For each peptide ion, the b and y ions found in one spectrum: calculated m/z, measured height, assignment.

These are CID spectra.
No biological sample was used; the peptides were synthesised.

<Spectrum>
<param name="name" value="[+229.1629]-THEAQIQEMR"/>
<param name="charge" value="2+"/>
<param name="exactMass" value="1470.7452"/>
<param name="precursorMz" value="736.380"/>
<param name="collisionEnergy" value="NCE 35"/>
<mzs>306.159 331.218 398.711 435.202 455.253 468.277 502.745 519.282 563.261 571.275 583.804 597.319 649.324 668.357 676.345 796.415 804.403 875.440 909.499 1004.483 1037.558 1141.542 1166.600 1297.641</mzs>
<intensities>629 280 220 90 110 290 20 200 200 110 410 599 150 290 200 460 200 999 330 480 240 679 839 220</intensities>
<ion>"y2" "b1" "b5^2" "y3" "b6^2" "b2" "y8^2" "b7^2" "y4" "y9^2" "b8^2" "b3" "b9^2" "b4" "y5" "b5" "y6" "y7" "b6" "y8" "b7" "y9" "b8" "b9"</ion>
</Spectrum>

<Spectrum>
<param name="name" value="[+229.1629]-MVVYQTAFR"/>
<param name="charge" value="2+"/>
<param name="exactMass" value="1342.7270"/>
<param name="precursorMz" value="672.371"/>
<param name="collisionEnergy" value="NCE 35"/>
<mzs>322.187 361.211 393.224 460.279 494.272 559.348 622.331 722.411 785.394 850.469 884.462 951.517 983.531 1022.554 1169.623</mzs>
<intensities>40 669 80 659 120 779 220 460 539 420 849 270 999 360 220</intensities>
<ion>"y2" "b1" "y3" "b2" "y4" "b3" "y5" "b4" "y6" "b5" "y7" "b6" "y8" "b7" "b8"</ion>
</Spectrum>

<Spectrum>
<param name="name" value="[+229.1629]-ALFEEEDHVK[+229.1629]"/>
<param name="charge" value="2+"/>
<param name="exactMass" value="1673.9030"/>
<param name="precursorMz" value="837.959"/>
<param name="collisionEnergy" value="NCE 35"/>
<mzs>301.207 376.276 414.291 475.344 557.783 561.360 600.790 612.403 631.317 650.325 687.859 690.402 727.430 819.445 856.473 948.488 985.515 1063.515 1114.558 1200.573 1261.626 1299.642 1374.710</mzs>
<intensities>130 509 160 180 10 150 40 999 30 30 50 200 160 220 110 170 120 989 140 210 170 210 80</intensities>
<ion>"b1" "y1" "b2" "y2" "y7^2" "b3" "b8^2" "y3" "y8^2" "b9^2" "y9^2" "b4" "y4" "b5" "y5" "b6" "y6" "b7" "y7" "b8" "y8" "b9" "y9"</ion>
</Spectrum>

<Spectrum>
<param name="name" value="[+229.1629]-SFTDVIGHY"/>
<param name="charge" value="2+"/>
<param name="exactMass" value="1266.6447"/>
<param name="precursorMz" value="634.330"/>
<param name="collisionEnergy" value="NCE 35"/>
<mzs>317.202 319.140 376.162 464.271 489.246 543.793 565.318 588.314 680.345 779.414 892.498 949.519 951.457</mzs>
<intensities>10 160 200 20 90 769 20 160 440 400 639 999 20</intensities>
<ion>"b1" "y2" "y3" "b2" "y4" "b8^2" "b3" "y5" "b4" "b5" "b6" "b7" "y8"</ion>
</Spectrum>

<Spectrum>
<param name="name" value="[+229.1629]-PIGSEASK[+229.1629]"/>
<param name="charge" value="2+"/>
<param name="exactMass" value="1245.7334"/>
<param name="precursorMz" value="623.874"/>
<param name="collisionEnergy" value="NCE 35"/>
<mzs>327.223 332.197 376.276 404.224 440.307 460.766 463.308 497.328 534.345 584.361 663.387 713.403 750.419 784.440 807.441 871.472 920.525</mzs>
<intensities>30 30 450 30 450 20 270 240 649 260 220 480 300 220 999 220 190</intensities>
<ion>"b1" "y4^2" "y1" "y6^2" "b2" "y7^2" "y2" "b3" "y3" "b4" "y4" "b5" "y5" "b6" "y6" "b7" "y7"</ion>
</Spectrum>

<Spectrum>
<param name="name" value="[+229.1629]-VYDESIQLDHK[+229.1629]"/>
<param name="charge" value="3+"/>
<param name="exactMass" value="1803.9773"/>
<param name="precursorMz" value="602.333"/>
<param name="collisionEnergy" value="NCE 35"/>
<mzs>188.642 257.171 314.684 329.239 371.226 376.276 492.302 513.335 535.314 607.329 628.362 657.349 715.362 736.371 738.880 741.446 823.404 869.504 936.488 1064.546 1177.630 1292.657</mzs>
<intensities>10 410 140 70 190 609 140 999 110 240 589 30 280 260 210 410 739 110 390 260 70 200</intensities>
<ion>"y1^2" "y2^2" "y3^2" "b1" "y4^2" "y1" "b2" "y2" "y7^2" "b3" "y3" "y9^2" "b10^2" "b4" "y10^2" "y4" "b5" "y5" "b6" "b7" "b8" "b9"</ion>
</Spectrum>

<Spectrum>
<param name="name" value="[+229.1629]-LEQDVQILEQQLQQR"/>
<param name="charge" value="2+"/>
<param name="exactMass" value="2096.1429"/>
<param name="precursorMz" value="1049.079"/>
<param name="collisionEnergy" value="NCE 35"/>
<mzs>343.254 431.236 472.297 544.320 600.355 672.379 715.382 749.405 800.437 813.434 814.451 877.955 929.480 942.509 1042.564 1055.593 1155.648 1168.677 1283.707 1297.720 1382.775 1425.779 1497.802 1553.837 1625.861 1666.921 1754.903 1794.980 1923.038</mzs>
<intensities>70 50 180 50 110 100 999 20 360 20 260 20 290 529 110 240 240 280 280 330 849 110 200 110 200 110 210 60 100</intensities>
<ion>"b1" "y3" "b2" "y4" "b3" "y5" "b4" "y12^2" "y6" "y13^2" "b5" "y14^2" "y7" "b6" "y8" "b7" "y9" "b8" "y10" "b9" "y11" "b10" "y12" "b11" "y13" "b12" "y14" "b13" "b14"</ion>
</Spectrum>

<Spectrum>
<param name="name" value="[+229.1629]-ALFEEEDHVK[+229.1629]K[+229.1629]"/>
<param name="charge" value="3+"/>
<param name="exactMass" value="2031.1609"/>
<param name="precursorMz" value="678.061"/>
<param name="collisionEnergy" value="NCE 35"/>
<mzs>301.207 367.270 376.276 414.291 416.805 485.334 542.848 561.360 600.790 607.369 650.325 671.890 690.402 733.534 736.411 809.946 819.445 828.953 832.602 866.488 948.488 969.661 1063.515 1200.573</mzs>
<intensities>40 40 70 40 50 999 130 40 50 60 100 220 40 70 20 80 60 90 30 90 40 30 390 30</intensities>
<ion>"b1" "y2^2" "y1" "b2" "y3^2" "y4^2" "y5^2" "b3" "b8^2" "y6^2" "b9^2" "y7^2" "b4" "y2" "y8^2" "y9^2" "b5" "b10^2" "y3" "y10^2" "b6" "y4" "b7" "b8"</ion>
</Spectrum>

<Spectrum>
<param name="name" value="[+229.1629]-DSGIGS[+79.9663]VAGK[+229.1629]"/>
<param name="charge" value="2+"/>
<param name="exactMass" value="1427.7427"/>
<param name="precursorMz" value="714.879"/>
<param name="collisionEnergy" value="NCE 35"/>
<mzs>345.197 376.276 385.704 414.215 432.229 433.297 470.757 489.251 499.268 504.334 542.784 602.335 603.403 659.356 770.401 826.355 827.423 925.423 940.507 996.460 997.528 1053.482 1084.560</mzs>
<intensities>539 470 10 60 250 579 30 230 60 679 60 639 999 390 140 210 869 20 70 310 220 140 450</intensities>
<ion>"b1" "y1" "y5^2" "y6^2" "b2" "y2" "y7^2" "b3" "y8^2" "y3" "y9^2" "b4" "y4" "b5" "y5" "b6" "y6" "b7" "y7" "b8" "y8" "b9" "y9"</ion>
</Spectrum>

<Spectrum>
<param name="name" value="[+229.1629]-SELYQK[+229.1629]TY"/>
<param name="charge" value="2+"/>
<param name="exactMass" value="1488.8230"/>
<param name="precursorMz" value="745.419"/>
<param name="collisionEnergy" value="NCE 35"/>
<mzs>283.129 317.202 446.245 466.258 522.800 559.329 587.321 604.358 640.387 654.882 722.392 768.445 850.451 931.509 1044.593 1173.635</mzs>
<intensities>11 150 623 32 21 451 107 999 516 741 677 365 269 612 526 204</intensities>
<ion>"y2" "b1" "b2" "y5^2" "y6^2" "b3" "y7^2" "b6^2" "y3" "b7^2" "b4" "y4" "b5" "y5" "y6" "y7"</ion>
</Spectrum>

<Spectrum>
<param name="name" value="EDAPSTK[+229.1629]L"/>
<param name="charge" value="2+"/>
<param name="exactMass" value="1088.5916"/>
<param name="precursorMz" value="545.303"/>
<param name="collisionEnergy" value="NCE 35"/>
<mzs>245.077 316.114 387.750 413.167 423.268 479.756 480.782 489.360 500.199 590.407 601.246 677.440 774.492 845.529</mzs>
<intensities>30 90 999 20 290 420 190 240 40 100 20 70 350 30</intensities>
<ion>"b2" "b3" "y5^2" "b4" "y6^2" "b7^2" "y7^2" "y2" "b5" "y3" "b6" "y4" "y5" "y6"</ion>
</Spectrum>

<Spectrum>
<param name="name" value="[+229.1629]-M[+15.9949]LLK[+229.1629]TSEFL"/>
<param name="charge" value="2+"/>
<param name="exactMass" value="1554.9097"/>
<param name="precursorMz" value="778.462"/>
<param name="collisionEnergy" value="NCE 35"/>
<mzs>279.170 377.206 477.279 480.819 490.290 495.245 531.343 533.821 574.859 596.293 603.374 639.381 712.915 953.551 960.632 1061.679 1066.635 1148.711 1179.719 1277.754</mzs>
<intensities>20 140 40 190 100 30 130 240 110 10 120 999 809 330 40 20 270 10 300 10</intensities>
<ion>"y2" "b1" "y6^2" "b4^2" "b2" "y4" "b5^2" "y7^2" "b6^2" "y5" "b3" "b7^2" "b8^2" "y6" "b4" "b5" "y7" "b6" "y8" "b7"</ion>
</Spectrum>

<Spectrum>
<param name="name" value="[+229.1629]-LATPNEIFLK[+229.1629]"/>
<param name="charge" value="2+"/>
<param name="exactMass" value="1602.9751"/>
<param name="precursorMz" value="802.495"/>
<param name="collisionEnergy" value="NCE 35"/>
<mzs>343.254 376.276 414.291 489.360 515.339 545.329 631.371 636.428 726.435 749.512 855.477 878.555 968.561 992.598 1089.651 1115.630 1190.698 1228.714 1261.735</mzs>
<intensities>290 380 360 190 500 30 20 290 290 200 230 50 170 40 999 170 240 250 340</intensities>
<ion>"b1" "y1" "b2" "y2" "b3" "y7^2" "y9^2" "y3" "b5" "y4" "b6" "y5" "b7" "y6" "y7" "b8" "y8" "b9" "y9"</ion>
</Spectrum>